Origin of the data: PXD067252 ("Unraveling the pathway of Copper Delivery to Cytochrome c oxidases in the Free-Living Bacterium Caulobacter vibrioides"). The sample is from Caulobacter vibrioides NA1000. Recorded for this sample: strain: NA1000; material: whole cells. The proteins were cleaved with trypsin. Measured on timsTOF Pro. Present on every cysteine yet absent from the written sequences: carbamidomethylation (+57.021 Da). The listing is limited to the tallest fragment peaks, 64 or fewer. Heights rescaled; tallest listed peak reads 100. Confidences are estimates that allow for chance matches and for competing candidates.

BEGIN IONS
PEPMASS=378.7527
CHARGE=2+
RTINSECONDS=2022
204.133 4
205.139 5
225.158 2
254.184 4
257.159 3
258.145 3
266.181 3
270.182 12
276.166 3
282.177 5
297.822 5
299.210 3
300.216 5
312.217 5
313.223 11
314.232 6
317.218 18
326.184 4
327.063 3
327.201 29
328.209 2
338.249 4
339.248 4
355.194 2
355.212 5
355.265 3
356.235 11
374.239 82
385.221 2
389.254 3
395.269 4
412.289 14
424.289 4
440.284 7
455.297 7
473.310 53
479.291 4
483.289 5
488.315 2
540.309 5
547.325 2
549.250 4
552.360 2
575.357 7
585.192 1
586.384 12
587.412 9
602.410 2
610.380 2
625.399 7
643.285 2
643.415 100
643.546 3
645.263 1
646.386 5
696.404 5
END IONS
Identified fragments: y2 at 204.133, y3 at 317.218, y4 at 374.239, y5 at 473.310, y6 at 586.384, y7 at 643.415, b5 at 440.284, b7 at 610.380, b3-18 at 266.181, a5 at 412.289, int(GLV) at 270.182, int(GLVG) at 327.201
Best match: IGLVGLGK [favoured]; alternatively IGIVGLGK [outside chance]
Mass alone cannot separate the I and L versions.
Precursor neutral mass: 755.491 Da